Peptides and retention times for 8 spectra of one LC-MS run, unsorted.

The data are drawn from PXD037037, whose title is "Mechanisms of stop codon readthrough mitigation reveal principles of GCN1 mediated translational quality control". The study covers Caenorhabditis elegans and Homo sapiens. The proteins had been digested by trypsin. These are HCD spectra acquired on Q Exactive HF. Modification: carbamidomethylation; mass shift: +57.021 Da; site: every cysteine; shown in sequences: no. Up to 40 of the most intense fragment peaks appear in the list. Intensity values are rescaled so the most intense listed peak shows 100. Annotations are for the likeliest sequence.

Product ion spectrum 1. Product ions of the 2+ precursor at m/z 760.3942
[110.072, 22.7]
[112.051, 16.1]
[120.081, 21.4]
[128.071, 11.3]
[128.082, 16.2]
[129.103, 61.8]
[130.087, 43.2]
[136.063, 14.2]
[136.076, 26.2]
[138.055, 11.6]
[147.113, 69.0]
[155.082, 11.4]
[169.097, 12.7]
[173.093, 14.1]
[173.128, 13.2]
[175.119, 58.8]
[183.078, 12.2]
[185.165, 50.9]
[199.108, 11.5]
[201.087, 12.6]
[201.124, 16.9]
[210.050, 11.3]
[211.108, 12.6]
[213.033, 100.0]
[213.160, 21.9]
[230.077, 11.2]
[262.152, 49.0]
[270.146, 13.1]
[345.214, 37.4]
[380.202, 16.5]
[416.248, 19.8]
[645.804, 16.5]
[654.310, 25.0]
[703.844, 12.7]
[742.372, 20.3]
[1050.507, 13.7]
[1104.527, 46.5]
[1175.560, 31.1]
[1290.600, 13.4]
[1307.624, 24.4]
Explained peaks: {"147.113": "y1", "345.214": "y3", "416.248": "y4", "1050.507": "y9", "1307.624": "y11", "654.310": "y11^2+", "703.844": "y12^2+", "213.160": "b2", "1104.527": "b9", "1175.560": "b10", "129.103": "y1-H2O", "130.087": "y1-NH3", "1290.600": "y11-NH3", "645.804": "y11-NH3^2+", "185.165": "a2", "169.097": "int(AP)", "199.108": "int(PT)", "270.146": "int(APT)", "120.081": "immonium F"}
Proposed peptide: IVQESERFDAPTK - 99%
tR = 48.8 min

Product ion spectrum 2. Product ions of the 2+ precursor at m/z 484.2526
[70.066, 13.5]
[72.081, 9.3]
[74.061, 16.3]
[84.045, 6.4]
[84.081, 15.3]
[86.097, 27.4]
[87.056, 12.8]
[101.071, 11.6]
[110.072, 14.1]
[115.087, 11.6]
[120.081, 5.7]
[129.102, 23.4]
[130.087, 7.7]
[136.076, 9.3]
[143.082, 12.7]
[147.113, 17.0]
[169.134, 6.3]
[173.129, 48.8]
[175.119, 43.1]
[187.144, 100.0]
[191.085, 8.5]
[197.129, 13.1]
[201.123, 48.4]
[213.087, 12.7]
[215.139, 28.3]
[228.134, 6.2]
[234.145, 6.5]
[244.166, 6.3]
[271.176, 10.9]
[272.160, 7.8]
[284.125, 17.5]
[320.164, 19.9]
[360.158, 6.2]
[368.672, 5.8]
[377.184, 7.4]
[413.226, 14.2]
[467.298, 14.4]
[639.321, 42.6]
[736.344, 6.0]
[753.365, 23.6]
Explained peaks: {"175.119": "y1", "413.226": "y3", "639.321": "y5", "320.164": "y5^2+", "753.365": "y6", "377.184": "y6^2+", "215.139": "b2", "736.344": "y6-NH3", "368.672": "y6-NH3^2+", "197.129": "b2-H2O", "74.061": "a1", "187.144": "a2", "228.134": "int(LN)", "70.066": "immonium P", "84.045": "immonium E-H2O", "86.097": "immonium L/I", "87.056": "immonium N", "110.072": "immonium H"}
Proposed peptide: TLNPEHTR - 98%
tR = 14.5 min

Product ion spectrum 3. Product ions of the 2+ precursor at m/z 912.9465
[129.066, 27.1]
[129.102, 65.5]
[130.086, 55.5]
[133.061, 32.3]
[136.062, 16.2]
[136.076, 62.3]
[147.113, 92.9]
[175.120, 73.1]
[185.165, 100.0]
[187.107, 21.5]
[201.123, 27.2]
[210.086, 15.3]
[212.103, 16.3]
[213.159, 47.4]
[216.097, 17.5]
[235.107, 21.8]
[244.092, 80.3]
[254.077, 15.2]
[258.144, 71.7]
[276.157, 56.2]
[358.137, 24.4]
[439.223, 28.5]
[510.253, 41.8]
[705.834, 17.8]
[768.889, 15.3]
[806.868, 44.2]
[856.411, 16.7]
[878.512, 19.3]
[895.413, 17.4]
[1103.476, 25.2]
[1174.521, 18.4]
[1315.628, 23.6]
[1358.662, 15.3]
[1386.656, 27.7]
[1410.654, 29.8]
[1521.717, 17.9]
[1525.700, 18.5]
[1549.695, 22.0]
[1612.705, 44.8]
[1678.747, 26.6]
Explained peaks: {"147.113": "y1", "276.157": "y2", "439.223": "y3", "510.253": "y4", "878.512": "y7", "1410.654": "y11", "705.834": "y11^2+", "1525.700": "y12", "1612.705": "y13", "806.868": "y13^2+", "856.411": "y14^2+", "213.159": "b2", "1103.476": "b9", "1315.628": "b11", "1386.656": "b12", "1678.747": "b14", "129.102": "y1-H2O", "130.086": "y1-NH3", "258.144": "y2-H2O", "185.165": "a2", "1358.662": "a12", "187.107": "int(VS)", "216.097": "int(QD-CO)", "235.107": "int(AY)", "244.092": "int(QD)", "136.076": "immonium Y"}
Proposed peptide: LVSDCEQDRLVAYEK - 99%
tR = 70.1 min

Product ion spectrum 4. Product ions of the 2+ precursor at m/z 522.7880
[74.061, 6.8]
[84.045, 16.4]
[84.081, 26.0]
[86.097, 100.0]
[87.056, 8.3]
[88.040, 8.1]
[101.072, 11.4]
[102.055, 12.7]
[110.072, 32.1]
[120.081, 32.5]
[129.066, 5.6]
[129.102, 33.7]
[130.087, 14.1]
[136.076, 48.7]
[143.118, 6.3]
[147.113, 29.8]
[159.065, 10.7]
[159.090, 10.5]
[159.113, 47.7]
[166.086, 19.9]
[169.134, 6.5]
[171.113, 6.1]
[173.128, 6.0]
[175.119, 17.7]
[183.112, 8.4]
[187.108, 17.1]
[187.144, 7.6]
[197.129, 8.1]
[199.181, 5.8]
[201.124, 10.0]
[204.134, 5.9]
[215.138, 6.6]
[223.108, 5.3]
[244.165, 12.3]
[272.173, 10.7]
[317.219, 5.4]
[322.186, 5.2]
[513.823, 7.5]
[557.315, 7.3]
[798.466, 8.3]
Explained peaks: {"175.119": "y1", "272.173": "y2", "557.315": "y4", "798.466": "y6", "183.112": "b2-CH4SO", "84.045": "immonium Q-NH3", "86.097": "immonium L/I", "101.072": "immonium Q", "159.090": "immonium W"}
Proposed peptide: VM(+15.99)QIWVPR - 99%
tR = 88.4 min

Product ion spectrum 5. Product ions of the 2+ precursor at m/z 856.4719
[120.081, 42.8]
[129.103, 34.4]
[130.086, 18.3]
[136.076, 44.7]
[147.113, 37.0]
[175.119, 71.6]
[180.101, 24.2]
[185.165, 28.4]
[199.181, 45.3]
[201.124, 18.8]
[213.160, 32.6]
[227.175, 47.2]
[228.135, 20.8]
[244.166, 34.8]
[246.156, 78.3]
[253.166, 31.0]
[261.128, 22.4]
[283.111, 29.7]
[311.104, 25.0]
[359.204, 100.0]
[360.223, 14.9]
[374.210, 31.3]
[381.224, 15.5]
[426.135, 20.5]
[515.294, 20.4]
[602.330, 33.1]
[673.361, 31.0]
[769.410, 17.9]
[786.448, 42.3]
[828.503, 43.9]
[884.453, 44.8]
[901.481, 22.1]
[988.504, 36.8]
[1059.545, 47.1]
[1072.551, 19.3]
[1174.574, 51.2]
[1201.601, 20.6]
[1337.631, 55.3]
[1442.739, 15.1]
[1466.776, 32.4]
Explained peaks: {"175.119": "y1", "246.156": "y2", "828.503": "y8", "1072.551": "y10", "1201.601": "y11", "1442.739": "y13", "769.410": "b6", "884.453": "b7", "1466.776": "b13", "253.166": "b2-NH3", "381.224": "b3-NH3"}
Proposed peptide: IRQLEEDLAVAVEAR - 99%
tR = 111.1 min

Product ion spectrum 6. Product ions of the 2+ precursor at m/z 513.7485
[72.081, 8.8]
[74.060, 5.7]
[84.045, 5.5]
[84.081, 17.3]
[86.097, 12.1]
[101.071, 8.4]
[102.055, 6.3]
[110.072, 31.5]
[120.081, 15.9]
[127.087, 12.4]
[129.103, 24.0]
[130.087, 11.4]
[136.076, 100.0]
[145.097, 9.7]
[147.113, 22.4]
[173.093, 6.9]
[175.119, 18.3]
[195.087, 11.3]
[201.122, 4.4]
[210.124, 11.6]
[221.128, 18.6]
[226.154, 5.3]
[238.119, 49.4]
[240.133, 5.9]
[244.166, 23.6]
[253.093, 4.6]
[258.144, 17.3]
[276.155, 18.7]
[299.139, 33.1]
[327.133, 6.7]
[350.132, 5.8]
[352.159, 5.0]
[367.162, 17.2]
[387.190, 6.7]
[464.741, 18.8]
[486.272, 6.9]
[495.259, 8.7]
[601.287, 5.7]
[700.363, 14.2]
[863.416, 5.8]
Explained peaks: {"147.113": "y1", "486.272": "y4", "601.287": "y5", "700.363": "y6", "863.416": "y7", "327.133": "b2", "129.103": "y1-H2O", "130.087": "y1-NH3", "299.139": "a2", "352.159": "int(VDH)", "72.081": "immonium V", "74.060": "immonium T", "84.081": "immonium K-NH3", "110.072": "immonium H", "136.076": "immonium Y"}
Proposed peptide: YYVDHTTK - 99%
tR = 17.6 min

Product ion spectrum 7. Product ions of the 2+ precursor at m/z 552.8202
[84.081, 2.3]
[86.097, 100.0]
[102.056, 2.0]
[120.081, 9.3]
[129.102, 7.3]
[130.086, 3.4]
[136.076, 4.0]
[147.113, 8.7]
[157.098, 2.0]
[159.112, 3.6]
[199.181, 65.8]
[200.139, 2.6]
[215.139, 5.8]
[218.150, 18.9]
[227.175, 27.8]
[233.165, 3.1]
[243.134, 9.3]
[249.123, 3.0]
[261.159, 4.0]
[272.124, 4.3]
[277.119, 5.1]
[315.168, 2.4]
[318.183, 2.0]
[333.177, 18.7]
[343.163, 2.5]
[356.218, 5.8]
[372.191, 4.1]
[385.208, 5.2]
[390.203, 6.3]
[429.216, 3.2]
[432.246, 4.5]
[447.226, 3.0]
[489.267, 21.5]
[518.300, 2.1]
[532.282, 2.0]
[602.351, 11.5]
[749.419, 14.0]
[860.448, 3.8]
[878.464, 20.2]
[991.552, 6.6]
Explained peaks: {"147.113": "y1", "218.150": "y2", "333.177": "y3", "432.246": "y4", "489.267": "y5", "602.351": "y6", "749.419": "y7", "878.464": "y8", "991.552": "y9", "227.175": "b2", "356.218": "b3", "129.102": "y1-H2O", "130.086": "y1-NH3", "200.139": "y2-H2O", "315.168": "y3-H2O", "860.448": "y8-H2O", "199.181": "a2", "157.098": "int(GV)", "215.139": "int(LE-CO)", "233.165": "int(FL-CO)", "243.134": "int(LE)", "249.123": "int(EF-CO)", "261.159": "int(FL)", "272.124": "int(GVD)", "277.119": "int(EF)", "318.183": "int(FLG)", "343.163": "int(GVDA)", "372.191": "int(LEF-H2O)", "385.208": "int(LGVD)", "390.203": "int(LEF)", "447.226": "int(EFLG)", "84.081": "immonium K-NH3", "86.097": "immonium L/I", "102.056": "immonium E", "120.081": "immonium F"}
Proposed peptide: ILEFLGVDAK - 99%
tR = 129.2 min

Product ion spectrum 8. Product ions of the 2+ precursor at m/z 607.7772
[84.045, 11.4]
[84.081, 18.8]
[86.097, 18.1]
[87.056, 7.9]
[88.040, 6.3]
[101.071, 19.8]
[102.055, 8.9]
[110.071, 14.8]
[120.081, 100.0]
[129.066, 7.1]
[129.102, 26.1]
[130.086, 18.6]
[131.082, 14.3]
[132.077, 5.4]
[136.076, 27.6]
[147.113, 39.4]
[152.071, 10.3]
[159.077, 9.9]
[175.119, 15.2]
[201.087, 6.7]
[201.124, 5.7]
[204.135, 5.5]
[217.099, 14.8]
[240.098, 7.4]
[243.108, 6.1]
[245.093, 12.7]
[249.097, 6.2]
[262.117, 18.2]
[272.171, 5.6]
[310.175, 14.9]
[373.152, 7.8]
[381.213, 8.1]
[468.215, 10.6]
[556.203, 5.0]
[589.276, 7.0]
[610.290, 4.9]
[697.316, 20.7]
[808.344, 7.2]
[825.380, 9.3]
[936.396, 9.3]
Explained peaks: {"147.113": "y1", "310.175": "y2", "381.213": "y3", "610.290": "y5", "697.316": "y6", "825.380": "y7", "262.117": "b2", "129.102": "y1-H2O", "130.086": "y1-NH3", "808.344": "y7-NH3", "936.396": "y8-NH3", "468.215": "y8-H2O^2+", "245.093": "b2-NH3", "373.152": "b3-NH3", "243.108": "int(NQ)", "84.045": "immonium Q-NH3", "84.081": "immonium K-NH3", "87.056": "immonium N", "88.040": "immonium D", "101.071": "immonium Q", "120.081": "immonium F", "136.076": "immonium Y"}
Proposed peptide: FNQQSNDAYK - 99%
tR = 23.1 min